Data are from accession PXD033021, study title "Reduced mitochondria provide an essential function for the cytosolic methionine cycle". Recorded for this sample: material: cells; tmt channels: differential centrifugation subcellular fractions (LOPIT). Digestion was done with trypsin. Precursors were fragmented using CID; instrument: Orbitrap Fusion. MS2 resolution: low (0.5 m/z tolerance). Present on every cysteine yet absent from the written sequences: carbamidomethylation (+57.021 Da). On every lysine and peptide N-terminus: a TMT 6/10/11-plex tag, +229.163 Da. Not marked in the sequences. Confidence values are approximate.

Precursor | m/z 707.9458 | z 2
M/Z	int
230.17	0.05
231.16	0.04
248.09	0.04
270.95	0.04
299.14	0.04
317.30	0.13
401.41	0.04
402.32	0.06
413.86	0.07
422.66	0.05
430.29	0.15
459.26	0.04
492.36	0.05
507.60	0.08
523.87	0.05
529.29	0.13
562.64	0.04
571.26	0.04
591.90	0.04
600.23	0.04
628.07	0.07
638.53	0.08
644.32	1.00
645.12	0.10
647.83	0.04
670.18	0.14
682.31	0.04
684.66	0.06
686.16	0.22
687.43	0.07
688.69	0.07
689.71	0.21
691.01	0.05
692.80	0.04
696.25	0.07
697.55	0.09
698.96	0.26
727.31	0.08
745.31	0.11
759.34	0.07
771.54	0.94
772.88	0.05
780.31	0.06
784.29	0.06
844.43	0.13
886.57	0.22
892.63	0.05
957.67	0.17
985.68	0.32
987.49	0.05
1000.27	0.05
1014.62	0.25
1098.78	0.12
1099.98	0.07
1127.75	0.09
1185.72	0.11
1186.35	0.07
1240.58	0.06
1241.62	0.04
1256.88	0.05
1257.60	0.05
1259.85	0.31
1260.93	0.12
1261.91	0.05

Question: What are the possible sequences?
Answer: SIVDTVLGLLR (0.99)

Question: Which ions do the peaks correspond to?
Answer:
b1	317.30
y3	401.41
a2	402.32
b2	430.29
b3	529.29
b4	644.32
b4 13C	645.12
prec-H2O++	698.96
b5-H2O	727.31
b5	745.31
y7	771.54
b6	844.43
y8	886.57
b7	957.67
y9	985.68
b8	1014.62
y10	1098.78
y10 13C	1099.98
b9	1127.75

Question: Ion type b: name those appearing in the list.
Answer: b1, b2, b3, b4, b5, b6, b7, b8 and b9.

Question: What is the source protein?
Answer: Importin subunit alpha (PAPYR_3162, A0ABQ8UMY3), residues 417 to 427.